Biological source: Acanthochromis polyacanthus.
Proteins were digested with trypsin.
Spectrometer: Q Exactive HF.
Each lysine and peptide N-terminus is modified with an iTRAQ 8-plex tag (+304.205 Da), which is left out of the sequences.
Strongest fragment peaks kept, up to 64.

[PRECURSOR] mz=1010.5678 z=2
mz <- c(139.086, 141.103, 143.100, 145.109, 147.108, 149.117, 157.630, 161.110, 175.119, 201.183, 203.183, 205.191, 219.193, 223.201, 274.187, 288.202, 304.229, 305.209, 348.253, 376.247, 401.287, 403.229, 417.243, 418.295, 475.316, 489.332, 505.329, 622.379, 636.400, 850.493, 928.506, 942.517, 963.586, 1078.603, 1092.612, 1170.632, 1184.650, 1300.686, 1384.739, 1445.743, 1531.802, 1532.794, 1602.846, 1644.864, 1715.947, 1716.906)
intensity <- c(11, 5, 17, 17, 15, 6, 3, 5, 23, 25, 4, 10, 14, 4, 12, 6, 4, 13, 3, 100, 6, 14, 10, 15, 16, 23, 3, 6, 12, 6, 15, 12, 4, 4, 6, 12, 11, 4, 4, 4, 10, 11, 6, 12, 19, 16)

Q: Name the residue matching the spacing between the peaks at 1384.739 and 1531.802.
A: Measured gap 147.063 versus residue mass 147.068: a match to phenylalanine (F).

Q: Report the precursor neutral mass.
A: By the relation M = (m/z − 1.00728) × 2, M is 2019.121 Da.

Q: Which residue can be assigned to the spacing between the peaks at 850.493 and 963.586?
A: Observed difference: 113.093. Matching residue: leucine or isoleucine (L/I). Residue mass: 113.084.

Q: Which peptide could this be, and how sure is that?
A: AIFVDLEPTVIDEVR
Assignment confidence: almost certain, 99%
Close rivals: nothing close

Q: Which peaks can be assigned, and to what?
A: 376.247: b1+; 175.119: y1+; 489.332: b2+; 928.506: y8+; 403.229: y3+; 636.400: b3+; 1644.864: y14+; 1170.632: y10+; 274.187: y2+; 1532.794: y13+ 13C; 1531.802: y13+; 1092.612: b7+; 850.493: b5+; 963.586: b6+; 1384.739: y12+; 348.253: a1+

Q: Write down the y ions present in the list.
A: y1, y2, y3, y8, y10, y12, y13 and y14.

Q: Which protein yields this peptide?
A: Tubulin alpha chain (A0A3Q1F513), residues 138 to 152 (not unique: other genes encoding it, 1).

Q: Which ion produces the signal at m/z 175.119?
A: m/z 175.119 is due to y1+, that is, the last residue (R), charge 1+.

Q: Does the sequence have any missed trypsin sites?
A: No, none.